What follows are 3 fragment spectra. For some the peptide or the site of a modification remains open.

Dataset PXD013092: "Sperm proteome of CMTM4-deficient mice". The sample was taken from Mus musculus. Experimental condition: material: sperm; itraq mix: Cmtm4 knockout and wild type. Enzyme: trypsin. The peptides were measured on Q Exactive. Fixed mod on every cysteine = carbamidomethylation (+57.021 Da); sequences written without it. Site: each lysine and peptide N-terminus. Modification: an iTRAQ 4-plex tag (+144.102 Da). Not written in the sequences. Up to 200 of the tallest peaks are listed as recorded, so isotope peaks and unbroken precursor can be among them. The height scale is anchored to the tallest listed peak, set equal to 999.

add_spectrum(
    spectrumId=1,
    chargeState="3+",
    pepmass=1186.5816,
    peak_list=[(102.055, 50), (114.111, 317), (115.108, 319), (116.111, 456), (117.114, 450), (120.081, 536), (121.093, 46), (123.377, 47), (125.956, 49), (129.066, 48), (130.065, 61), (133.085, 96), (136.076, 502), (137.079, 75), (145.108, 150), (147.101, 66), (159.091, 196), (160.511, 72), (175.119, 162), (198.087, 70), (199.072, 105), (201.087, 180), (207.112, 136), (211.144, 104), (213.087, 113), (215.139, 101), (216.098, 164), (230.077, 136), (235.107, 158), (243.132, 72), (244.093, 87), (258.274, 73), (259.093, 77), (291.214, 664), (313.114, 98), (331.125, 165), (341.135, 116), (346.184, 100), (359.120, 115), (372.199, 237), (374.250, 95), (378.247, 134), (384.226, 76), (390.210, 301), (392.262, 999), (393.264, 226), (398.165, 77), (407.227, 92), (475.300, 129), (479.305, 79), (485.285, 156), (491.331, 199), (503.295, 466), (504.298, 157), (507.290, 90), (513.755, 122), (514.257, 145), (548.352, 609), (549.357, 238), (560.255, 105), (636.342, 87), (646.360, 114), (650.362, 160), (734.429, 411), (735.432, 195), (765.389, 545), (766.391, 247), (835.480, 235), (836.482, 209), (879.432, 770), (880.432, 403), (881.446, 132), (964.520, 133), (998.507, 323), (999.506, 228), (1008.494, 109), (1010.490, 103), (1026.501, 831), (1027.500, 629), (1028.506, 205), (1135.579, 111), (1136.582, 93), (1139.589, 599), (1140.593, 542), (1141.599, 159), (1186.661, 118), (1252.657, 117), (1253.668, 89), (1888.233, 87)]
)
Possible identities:
* SGTIFDNFLITNDEAYAEEFGNETWGVTK with an M+1 precursor, probability 0.80
* SGTIFDNFLITN(+0.98)DEAYAEEFGNETWGVTK, probability 0.05
Source protein: Calreticulin (Calr, P14211)
What each peak is under the best match: y1 (291.214) | y2 (392.262) | y3 (491.331) | y4 (548.352) | y5 (734.429) | y6 (835.480) | y7 (964.520) | y9 (1135.579) | b3 (390.210) | b4 (503.295) | b5 (650.362) | b6 (765.389) | b7 (879.432) | b8 (1026.501) | b9 (1139.589) | b10 (1252.657) | y2-H2O (374.250) | b3-H2O (372.199) | b4-H2O (485.285) | b8-H2O (1008.494) | a4 (475.300) | a8 (998.507) | internal TN-H2O (198.087) | internal EA (201.087) | internal AY-CO (207.112) | internal TI (215.139) | internal TN (216.098) | internal DN (230.077) | internal AY (235.107) | internal NE (244.093) | internal EE (259.093) | internal TND-H2O (313.114) | internal TND (331.125) | internal NDE (359.120) | imm. E (102.055) | imm. F (120.081) | imm. Y (136.076) | imm. W (159.091) | intact tag (145.108) | reporter ion (114.111) | reporter ion (115.108) | reporter ion (116.111) | reporter ion (117.114) | imm. Y M+1 (137.079) | y2 M+1 (393.264) | b4 M+1 (504.298) | y4 M+1 (549.357) | y5 M+1 (735.432) | b6 M+1 (766.391) | y6 M+1 (836.482) | b7 M+1 (880.432) | a8 M+1 (999.506) | b8 M+1 (1027.500) | b8 M+2 (1028.506) | y9 M+1 (1136.582) | b9 M+1 (1140.593) | b9 M+2 (1141.599) | b10 M+1 (1253.668)

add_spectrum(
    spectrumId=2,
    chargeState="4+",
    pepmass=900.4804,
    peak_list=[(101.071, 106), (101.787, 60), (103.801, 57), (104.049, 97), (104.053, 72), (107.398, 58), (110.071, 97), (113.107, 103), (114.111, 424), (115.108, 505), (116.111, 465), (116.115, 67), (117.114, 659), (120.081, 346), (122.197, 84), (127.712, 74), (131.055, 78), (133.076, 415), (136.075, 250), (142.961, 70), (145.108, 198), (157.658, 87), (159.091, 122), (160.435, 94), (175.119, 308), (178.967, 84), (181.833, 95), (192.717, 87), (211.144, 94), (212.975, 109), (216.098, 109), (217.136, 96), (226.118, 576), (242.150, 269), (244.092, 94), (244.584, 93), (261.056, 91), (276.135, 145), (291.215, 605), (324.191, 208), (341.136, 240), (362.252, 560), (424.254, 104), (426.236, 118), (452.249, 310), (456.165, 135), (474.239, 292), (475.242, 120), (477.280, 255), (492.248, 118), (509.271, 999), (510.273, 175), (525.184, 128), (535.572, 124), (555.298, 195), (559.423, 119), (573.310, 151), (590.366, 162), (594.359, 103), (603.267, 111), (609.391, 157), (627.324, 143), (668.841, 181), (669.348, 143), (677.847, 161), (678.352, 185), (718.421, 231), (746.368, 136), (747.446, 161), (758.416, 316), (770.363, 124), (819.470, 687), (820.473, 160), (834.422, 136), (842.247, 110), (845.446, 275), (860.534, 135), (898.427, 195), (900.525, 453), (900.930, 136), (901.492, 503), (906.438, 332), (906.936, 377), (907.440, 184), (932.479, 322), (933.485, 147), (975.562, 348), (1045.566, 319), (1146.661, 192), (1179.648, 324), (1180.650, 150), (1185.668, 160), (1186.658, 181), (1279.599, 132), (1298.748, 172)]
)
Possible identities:
* IITHPNFN(+0.98)GNTLDNDIMLIKLSSPATLNSR, probability 0.70
* IITHPNFNGN(+0.98)TLDNDIMLIKLSSPATLNSR, probability 0.10
* IITHPN(+0.98)FNGNTLDNDIMLIKLSSPATLNSR, probability 0.10
Source protein: Trypsin (P00761)
What each peak is under the best match: y1 (175.119) | y7 (758.416) | y8 (845.446) | y9 (932.479) | y10 (1045.566) | b10^2 (627.324) | b11^2 (677.847) | b15^2 (906.438) | b11-H2O^2 (668.841) | imm. M (104.053) | imm. H (110.071) | imm. F (120.081) | intact tag (145.108) | reporter ion (114.111) | reporter ion (115.108) | reporter ion (116.111) | reporter ion (116.115) | reporter ion (117.114) | b11-H2O^2 M+1 (669.348) | b11^2 M+1 (678.352) | b15^2 M+1 (906.936) | b15^2 M+2 (907.440) | y9 M+1 (933.485)

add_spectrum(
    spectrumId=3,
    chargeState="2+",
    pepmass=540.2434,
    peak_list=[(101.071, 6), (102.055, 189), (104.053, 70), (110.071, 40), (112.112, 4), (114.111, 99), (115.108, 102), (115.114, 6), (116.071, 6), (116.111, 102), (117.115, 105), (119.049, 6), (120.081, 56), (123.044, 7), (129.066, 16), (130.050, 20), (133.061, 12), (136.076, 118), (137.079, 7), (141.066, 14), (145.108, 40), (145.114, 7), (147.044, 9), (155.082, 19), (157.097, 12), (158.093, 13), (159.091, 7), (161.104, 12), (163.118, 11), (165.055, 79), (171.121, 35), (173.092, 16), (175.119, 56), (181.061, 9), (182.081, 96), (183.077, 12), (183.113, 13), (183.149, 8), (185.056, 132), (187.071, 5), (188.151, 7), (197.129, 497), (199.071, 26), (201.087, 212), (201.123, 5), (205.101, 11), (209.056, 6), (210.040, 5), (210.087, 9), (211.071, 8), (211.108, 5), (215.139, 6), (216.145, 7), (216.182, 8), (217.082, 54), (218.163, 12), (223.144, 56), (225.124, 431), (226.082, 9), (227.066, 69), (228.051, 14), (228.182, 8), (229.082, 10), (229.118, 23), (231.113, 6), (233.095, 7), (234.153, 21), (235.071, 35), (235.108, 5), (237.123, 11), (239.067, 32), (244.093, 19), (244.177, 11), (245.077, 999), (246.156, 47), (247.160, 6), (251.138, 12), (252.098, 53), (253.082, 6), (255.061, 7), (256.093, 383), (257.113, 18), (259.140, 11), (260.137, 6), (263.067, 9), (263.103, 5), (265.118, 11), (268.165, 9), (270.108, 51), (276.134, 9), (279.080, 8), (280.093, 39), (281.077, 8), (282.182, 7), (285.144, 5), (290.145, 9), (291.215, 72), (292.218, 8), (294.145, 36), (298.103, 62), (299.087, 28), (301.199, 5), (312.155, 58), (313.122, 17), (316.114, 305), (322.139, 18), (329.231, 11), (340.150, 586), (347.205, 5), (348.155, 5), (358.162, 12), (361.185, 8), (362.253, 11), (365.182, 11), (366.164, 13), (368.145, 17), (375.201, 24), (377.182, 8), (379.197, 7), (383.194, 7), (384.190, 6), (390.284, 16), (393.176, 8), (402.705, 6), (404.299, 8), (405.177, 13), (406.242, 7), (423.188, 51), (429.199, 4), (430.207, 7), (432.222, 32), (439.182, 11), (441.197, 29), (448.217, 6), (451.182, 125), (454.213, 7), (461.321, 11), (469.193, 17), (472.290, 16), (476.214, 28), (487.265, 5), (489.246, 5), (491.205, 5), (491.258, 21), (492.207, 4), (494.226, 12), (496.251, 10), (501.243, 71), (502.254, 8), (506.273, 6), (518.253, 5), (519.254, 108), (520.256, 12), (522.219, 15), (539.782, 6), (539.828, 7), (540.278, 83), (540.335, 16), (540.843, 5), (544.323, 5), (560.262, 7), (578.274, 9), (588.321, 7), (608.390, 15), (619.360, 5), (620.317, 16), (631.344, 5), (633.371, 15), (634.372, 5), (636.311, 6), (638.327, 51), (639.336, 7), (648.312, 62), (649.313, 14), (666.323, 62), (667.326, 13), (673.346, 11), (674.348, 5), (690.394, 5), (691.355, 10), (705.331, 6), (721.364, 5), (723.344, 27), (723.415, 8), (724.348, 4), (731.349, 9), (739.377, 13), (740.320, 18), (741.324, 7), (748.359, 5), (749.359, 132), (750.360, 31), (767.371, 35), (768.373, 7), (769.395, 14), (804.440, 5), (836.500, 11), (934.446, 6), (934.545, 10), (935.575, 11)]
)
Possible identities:
* TEGSFTMY, probability 0.90
Intensity explained: 23%; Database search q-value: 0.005; Stretches of unproven order: none
What each peak is: y1 (182.081) | y2 (313.122) | b1 (246.156) | b2 (375.201) | b3 (432.222) | b4 (519.254) | b5 (666.323) | b6 (767.371) | b4-H2O (501.243) | b5-H2O (648.312) | b6-H2O (749.359) | a1 (218.163) | a2 (347.205) | a4 (491.258) | a5 (638.327) | a6 (739.377) | imm. E (102.055) | imm. M (104.053) | imm. F (120.081) | imm. Y (136.076) | intact tag (145.108) | reporter ion (114.111) | reporter ion (115.108) | reporter ion (115.114) | reporter ion (116.111) | reporter ion (117.115) | imm. Y M+1 (137.079) | b1 M+1 (247.160) | b4 M+1 (520.256) | a5 M+1 (639.336) | b5-H2O M+1 (649.313) | b5 M+1 (667.326) | b6-H2O M+1 (750.360) | b6 M+1 (768.373)